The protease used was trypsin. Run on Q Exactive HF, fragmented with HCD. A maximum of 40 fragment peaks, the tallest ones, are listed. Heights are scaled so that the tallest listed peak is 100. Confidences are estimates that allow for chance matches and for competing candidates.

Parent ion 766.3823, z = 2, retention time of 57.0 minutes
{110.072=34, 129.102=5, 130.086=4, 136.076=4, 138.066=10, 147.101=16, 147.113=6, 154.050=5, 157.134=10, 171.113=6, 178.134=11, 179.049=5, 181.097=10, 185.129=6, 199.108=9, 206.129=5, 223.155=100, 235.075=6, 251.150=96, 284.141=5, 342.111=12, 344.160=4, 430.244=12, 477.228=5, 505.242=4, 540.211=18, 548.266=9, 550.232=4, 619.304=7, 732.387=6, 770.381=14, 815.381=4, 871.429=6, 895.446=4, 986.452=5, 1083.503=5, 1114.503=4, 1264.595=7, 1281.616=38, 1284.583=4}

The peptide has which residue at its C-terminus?
The residue is lysine (K).

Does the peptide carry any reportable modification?
None.

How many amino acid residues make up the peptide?
A total of 14 residues.

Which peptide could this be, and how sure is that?
HLPTGMYLAANSEK - firm, 99%

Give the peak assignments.
mz,ion
223.155,a2
251.150,b2
1281.616,y12
110.072,imm. H
181.097,int(PT-H2O)
199.108,int(PT)
548.266,y5
619.304,y6
1264.595,y12-NH3
732.387,y7
147.113,y1
171.113,int(PT-CO)
1083.503,y10
477.228,y4
129.102,y1-H2O
550.232,int(PTGMY)
136.076,imm. Y
130.086,y1-NH3
895.446,y8
Looks chimeric with: ALSM[Oxidation]QDTPENPWK, charge 2, m/z 766.86; its peaks: b2 185.129, y3 430.244, y6 770.381, y7 871.429, y8 986.452